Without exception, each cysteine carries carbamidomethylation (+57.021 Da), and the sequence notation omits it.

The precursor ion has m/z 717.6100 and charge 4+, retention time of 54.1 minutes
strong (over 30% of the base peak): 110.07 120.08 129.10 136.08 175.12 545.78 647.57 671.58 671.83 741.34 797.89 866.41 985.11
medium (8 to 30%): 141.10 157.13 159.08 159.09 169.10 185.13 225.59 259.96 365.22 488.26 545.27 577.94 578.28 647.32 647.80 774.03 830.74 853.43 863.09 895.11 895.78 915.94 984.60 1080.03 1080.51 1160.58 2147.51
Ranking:
- IAPPAVCQSIVHLFEDDMVEVWRR	90%
Modified residues: only the fixed ones
Matched intensity: 61%
Taxon: Homo sapiens
Observed mass: 2866.411 Da
Fragment ions: 110.07 -> imm. H; 120.08 -> imm. F; 141.10 -> internal AP-28; 157.13 -> a2; 159.09 -> imm. W; 169.10 -> internal AP; 175.12 -> y1; 185.13 -> b2; 365.22 -> internal PPAV; 488.26 -> y7(2+); 545.78 -> y8(2+); 577.94 -> y13(3+); 647.32 -> y21(4+); 671.58 -> y22(4+); 671.83 -> y22(4+) isotope; 741.34 -> y11(2+); 797.89 -> y12(2+); 866.41 -> y13(2+); 895.11 -> y22(3+); 915.94 -> y14(2+); 1080.03 -> y17(2+)

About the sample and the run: Source organism: Homo sapiens. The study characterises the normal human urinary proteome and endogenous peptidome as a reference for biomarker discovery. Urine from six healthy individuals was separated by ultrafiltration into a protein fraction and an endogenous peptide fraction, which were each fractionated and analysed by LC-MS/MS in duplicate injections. Sample details: material: urine; clinical group: healthy; extract: protein fraction (ultrafiltration retentate, digested); fraction: fraction 7-9; method: LC-MS/MS, Q Exactive. Note that fragmentation was by HCD.